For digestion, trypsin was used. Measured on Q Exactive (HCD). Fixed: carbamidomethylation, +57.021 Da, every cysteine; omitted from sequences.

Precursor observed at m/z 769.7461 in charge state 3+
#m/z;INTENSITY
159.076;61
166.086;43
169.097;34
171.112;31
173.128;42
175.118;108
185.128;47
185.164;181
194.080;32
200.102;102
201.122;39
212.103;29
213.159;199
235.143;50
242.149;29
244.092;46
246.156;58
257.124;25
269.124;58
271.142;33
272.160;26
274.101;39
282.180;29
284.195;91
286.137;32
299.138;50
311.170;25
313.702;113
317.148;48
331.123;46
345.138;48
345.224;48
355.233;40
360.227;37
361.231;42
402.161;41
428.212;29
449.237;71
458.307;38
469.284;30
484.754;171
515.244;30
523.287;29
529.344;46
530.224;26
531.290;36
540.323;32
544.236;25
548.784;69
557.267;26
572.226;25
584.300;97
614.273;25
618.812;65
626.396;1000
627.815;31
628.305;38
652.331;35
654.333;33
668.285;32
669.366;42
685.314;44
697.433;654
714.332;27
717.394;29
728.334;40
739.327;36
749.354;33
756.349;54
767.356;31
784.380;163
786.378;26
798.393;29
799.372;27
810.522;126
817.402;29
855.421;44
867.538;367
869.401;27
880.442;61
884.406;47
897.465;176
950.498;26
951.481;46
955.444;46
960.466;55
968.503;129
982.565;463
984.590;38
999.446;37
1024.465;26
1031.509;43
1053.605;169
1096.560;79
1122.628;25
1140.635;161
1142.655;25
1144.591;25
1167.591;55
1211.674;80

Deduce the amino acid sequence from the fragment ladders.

The precursor m/z of 769.7461 at charge 3+ translates to a neutral mass of 2306.216 Da.

From the C-terminus, the y series, with water plus one proton (19.018) as its origin:
y1 175.118: +156.100 = R
y2 246.156: +71.038 = A
y3 345.224: +99.068 = V
y4 458.307: +113.083 = L/I
y5 529.344: +71.037 = A
y6 626.396: +97.052 = P
y7 697.433: +71.037 = A
y8 810.522: +113.089 = L/I
y9 867.538: +57.016 = G
y10 982.565: +115.027 = D
y11 1053.605: +71.040 = A
y12 1140.635: +87.030 = S
y13 1211.674: +71.039 = A
Remainder from the last y ion to MH+: 1095.55 = a gap (residues unknown)

b ladder, starting at 1.007 for a proton, read from the N-terminus:
b2 213.159: +212.152 = tentatively L/I + V, order unknown
b3 284.195: +71.036 = A
b4 355.233: +71.038 = A
b? 784.380: +429.147 = a gap (residues unknown)
b? 897.465: +113.085 = L/I
b? 968.503: +71.038 = A
b? 1096.560: +128.057 = Q
b? 1167.591: +71.031 = A

That gives [212.152]AA[429.147]LAQASADGLAPALVAR; these steps do not settle the rest. Leu and Ile weigh the same, so both are written L.

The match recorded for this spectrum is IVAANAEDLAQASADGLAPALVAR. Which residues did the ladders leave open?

212.152 Da is IV, whose residues add up to 212.152.
429.147 Da is NAED, whose residues add up to 429.150.
The whole peptide comes to 2306.223 Da, against 2306.216 measured.

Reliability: 99%
Assignments:
175.118,y(1)
246.156,y(2)
345.224,y(3)
458.307,y(4)
529.344,y(5)
626.396,y(6)
313.702,y(6)^2
697.433,y(7)
810.522,y(8)
867.538,y(9)
982.565,y(10)
1053.605,y(11)
1140.635,y(12)
1211.674,y(13)
213.159,b(2)
284.195,b(3)
355.233,b(4)
784.380,b(8)
897.465,b(9)
968.503,b(10)
1096.560,b(11)
1167.591,b(12)
1122.628,y(12)-H2O
523.287,b(6)-NH3
652.331,b(7)-NH3
767.356,b(8)-NH3
880.442,b(9)-NH3
950.498,b(10)-H2O
951.481,b(10)-NH3
185.164,a(2)
159.076,AS internal
169.097,AP internal
171.112,VA internal
185.128,LA internal
200.102,AQ internal
242.149,VAA internal
244.092,ADG internal
257.124,AAN internal
271.142,AQA internal
274.101,SAD internal
282.180,LAP internal
286.137,DGL internal
331.123,SADG internal
345.138,ASAD internal
428.212,DLAQ internal